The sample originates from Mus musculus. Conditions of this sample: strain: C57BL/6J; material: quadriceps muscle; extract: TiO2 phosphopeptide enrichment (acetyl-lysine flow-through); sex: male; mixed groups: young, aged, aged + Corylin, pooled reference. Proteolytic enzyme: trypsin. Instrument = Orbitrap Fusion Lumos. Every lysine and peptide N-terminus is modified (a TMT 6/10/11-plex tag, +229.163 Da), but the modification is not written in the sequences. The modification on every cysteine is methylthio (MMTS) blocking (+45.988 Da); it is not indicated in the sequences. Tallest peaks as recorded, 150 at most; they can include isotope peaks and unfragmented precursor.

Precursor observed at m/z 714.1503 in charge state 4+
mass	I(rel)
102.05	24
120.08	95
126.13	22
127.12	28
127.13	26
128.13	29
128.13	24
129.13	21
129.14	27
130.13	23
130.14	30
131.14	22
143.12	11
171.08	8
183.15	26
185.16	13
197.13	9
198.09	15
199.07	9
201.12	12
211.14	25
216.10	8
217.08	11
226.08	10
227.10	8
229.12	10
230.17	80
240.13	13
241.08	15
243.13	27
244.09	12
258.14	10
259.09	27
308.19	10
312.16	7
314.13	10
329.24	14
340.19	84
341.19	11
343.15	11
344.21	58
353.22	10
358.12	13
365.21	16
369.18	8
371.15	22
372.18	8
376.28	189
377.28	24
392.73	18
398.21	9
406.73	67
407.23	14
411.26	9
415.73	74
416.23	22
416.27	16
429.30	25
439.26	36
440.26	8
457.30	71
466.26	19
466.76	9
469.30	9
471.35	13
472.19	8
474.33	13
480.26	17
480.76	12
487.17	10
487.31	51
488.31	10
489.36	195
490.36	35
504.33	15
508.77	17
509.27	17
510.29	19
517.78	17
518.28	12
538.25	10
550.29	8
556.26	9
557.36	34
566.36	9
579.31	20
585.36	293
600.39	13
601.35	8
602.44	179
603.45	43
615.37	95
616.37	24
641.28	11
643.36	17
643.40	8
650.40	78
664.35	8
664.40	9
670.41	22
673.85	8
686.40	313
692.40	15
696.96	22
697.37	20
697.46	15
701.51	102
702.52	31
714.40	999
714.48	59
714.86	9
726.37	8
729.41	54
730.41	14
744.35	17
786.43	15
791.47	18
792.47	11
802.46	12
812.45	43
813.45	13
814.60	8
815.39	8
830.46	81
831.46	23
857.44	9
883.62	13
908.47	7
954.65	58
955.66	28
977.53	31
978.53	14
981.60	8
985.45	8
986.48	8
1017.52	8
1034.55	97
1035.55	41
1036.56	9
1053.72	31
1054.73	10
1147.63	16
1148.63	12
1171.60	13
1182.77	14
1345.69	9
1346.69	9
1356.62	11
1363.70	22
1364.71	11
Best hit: VSAQNTFGISEPLEVAS[+79.9663]IVIIK
P(correct): 99%
PTMs: phosphorylation on S17 | Molecular formula: C121[13C]8H216N27[15N]2O40P | Intensity explained: 47% | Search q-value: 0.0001 | Source protein: Titin (Ttn, A2ASS6) | Protein positions: 32587-32608 | Order taken from the database: S10-E11, P12-A16
Assigned peaks: 102.05 imm E; 120.08 imm F; 126.13 reporter ion; 127.12 reporter ion; 127.13 reporter ion; 128.13 reporter ion; 128.13 reporter ion; 129.13 reporter ion; 129.14 reporter ion; 130.13 reporter ion; 130.14 reporter ion; 131.14 reporter ion; 183.15 internal PL-28; 198.09 internal NT-18; 199.07 internal SE-18; 201.12 internal IS; 211.14 internal PL; 216.10 internal NT; 217.08 internal SE; 227.10 internal EP; 229.12 internal EV; 230.17 intact tag; 240.13 internal GIS-18; 243.13 internal LE; 258.14 internal GIS; 314.13 internal SEP; 329.24 b1; 340.19 internal EPL; 341.19 internal EPL M+1; 376.28 y1; 377.28 y1 M+1; 416.27 b2; 439.26 internal PLEV; 440.26 internal PLEV M+1; 469.30 b3-18; 471.35 y2-18; 487.31 b3; 488.31 b3 M+1; 489.36 y2; 490.36 y2 M+1; 510.29 internal PLEVA; 602.44 y3; 603.45 y3 M+1; 615.37 b4; 616.37 b4 M+1; 696.96 y11-98^2; 697.46 y11-98^2 M+1; 701.51 y4; 702.52 y4 M+1; 729.41 b5; 730.41 b5 M+1; 802.46 a6; 812.45 b6-18; 813.45 b6-18 M+1; 814.60 y5; 830.46 b6; 831.46 b6 M+1; 883.62 y6-98; 954.65 y7-98; 955.66 y7-98 M+1; 977.53 b7; 978.53 b7 M+1; 981.60 y6; 1017.52 b8-17; 1034.55 b8; 1035.55 b8 M+1; 1036.56 b8 M+2; 1053.72 y8-98; 1054.73 y8-98 M+1; 1147.63 b9; 1148.63 b9 M+1; 1182.77 y9-98; 1345.69 b11-18; 1346.69 b11-17; 1363.70 b11; 1364.71 b11 M+1